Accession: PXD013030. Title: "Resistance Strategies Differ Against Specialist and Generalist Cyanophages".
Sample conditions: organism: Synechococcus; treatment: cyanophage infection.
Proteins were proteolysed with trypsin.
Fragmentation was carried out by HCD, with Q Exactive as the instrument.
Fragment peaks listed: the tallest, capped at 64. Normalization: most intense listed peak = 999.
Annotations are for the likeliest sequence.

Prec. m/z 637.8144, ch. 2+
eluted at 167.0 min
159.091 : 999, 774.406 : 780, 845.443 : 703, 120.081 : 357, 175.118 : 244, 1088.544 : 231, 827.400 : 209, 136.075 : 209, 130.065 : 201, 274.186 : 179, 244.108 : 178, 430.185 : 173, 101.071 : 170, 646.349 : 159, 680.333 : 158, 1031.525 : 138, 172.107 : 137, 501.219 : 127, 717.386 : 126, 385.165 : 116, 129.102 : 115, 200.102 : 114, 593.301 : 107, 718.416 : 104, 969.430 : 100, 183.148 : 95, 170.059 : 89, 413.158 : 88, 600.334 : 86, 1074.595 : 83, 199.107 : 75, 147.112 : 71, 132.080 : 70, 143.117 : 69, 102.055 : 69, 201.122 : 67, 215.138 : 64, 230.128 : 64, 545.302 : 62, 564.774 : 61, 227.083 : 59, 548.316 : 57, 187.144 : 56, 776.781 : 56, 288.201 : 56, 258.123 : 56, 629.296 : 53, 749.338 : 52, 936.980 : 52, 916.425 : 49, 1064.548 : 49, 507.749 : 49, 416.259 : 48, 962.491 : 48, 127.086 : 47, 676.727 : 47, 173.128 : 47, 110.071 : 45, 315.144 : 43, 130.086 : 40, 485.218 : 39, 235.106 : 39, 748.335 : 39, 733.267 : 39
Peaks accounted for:
m/z 101.071: Q immonium
m/z 102.055: E immonium
m/z 159.091: W immonium
m/z 175.118: y1+
m/z 200.102: int. AGA
m/z 230.128: int. WA-CO
m/z 244.108: b2+
m/z 258.123: int. WA
m/z 288.201: y2+
m/z 315.144: int. GWA
m/z 416.259: y3+
m/z 430.185: b3+
m/z 501.219: b4+
m/z 507.749: y9-NH3++
m/z 545.302: y4+
m/z 629.296: precursor-NH3++
m/z 646.349: y5+
m/z 717.386: y6+
m/z 774.406: y7+
m/z 845.443: y8+
m/z 1031.525: y9+
m/z 1088.544: y10+
First choice: WGWAGATEQLR
Estimated confidence: 99%
PTMs: none | Formula: C58H83N17O16 | Mass error: -4.8 ppm | Share of listed intensity explained: 55% | Bonds covered: 10 of 10 | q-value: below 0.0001 | Measured neutral mass: 1273.614 Da